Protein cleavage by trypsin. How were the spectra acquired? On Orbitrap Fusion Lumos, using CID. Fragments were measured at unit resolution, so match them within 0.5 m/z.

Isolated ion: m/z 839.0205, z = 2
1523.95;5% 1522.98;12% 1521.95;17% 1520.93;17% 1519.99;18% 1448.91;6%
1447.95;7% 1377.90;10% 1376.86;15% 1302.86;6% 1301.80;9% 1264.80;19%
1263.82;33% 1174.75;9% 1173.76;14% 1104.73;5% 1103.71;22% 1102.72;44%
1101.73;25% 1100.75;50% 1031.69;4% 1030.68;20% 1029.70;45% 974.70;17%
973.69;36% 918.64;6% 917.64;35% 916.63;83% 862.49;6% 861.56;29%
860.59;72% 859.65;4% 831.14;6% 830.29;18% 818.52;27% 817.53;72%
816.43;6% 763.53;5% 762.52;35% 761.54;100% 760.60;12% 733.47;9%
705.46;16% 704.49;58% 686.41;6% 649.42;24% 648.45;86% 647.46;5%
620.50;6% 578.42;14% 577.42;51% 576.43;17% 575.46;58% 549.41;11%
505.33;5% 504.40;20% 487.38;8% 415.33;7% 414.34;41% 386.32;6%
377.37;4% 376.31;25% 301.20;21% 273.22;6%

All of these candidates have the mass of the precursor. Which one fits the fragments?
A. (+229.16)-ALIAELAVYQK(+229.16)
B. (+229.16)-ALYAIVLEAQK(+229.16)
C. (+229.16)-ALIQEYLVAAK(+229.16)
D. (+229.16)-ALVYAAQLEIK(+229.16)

B: (+229.16)-ALYAIVLEAQK(+229.16).

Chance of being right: 99%
Peak assignments:
b5	761.54
b4	648.45
y6	916.63
b6	860.59
y5	817.53
y4	704.49
y3	575.46
b3	577.42
y8	1100.75
y7	1029.70
b8	1102.72
b2	414.34
b7	973.69
b5 isotope	762.52
y6 isotope	917.64
y9	1263.82
b6 isotope	861.56
y5 isotope	818.52
y1	376.31
y8 isotope	1101.73
b4 isotope	649.42
b8 isotope	1103.71
b1	301.20
y7 isotope	1030.68
y2	504.40
y9 isotope	1264.80
precursor-H2O^2+	830.29
b7 isotope	974.70
y3 isotope	576.43
y4 isotope	705.46
y10	1376.86
b9	1173.76
b3 isotope	578.42
a3	549.41
y10 isotope	1377.90
b10	1301.80
b9 isotope	1174.75
y2-NH3	487.38
b2 isotope	415.33
y4-H2O	686.41
a4	620.50
a2	386.32
b10 isotope	1302.86
a1	273.22
y2 isotope	505.33
y1 isotope	377.37